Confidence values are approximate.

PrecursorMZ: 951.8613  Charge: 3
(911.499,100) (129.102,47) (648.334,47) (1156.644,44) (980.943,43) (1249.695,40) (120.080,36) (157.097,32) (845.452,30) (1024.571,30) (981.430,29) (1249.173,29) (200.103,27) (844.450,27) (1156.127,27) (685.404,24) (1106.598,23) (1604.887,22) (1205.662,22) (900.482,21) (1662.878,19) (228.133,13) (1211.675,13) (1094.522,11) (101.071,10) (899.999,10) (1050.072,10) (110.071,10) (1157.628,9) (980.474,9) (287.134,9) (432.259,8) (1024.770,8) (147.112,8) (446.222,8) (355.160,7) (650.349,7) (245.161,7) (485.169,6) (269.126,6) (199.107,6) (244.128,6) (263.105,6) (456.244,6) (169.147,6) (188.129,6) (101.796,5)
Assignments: 147.112 = y1; 432.259 = y3; 685.404 = y6; 911.499 = y8; 456.244 = y8++; 1024.571 = y9; 1604.887 = y15; 899.999 = y17++; 1106.598 = y21++; 1156.127 = y22++; 1205.662 = y23++; 1249.173 = y24++; 157.097 = b2; 228.133 = b3; 129.102 = a2; 199.107 = internal-PT; 200.103 = internal-AQ; 287.134 = internal-AQS; 101.071 = immonium Q; 110.071 = immonium H
Rank 1: GVAQSVVNLSVHGPPTVSVLPEGPVWVK at M+1
Conf.: 90%
PTMs: none
Molecular formula: C131H210N34O37
Explained intensity: 50%
Bond coverage: 13 of 27
Protein's organism: Homo sapiens

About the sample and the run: The sample material stems from Homo sapiens. Sample conditions: fraction: 07. These are HCD spectra.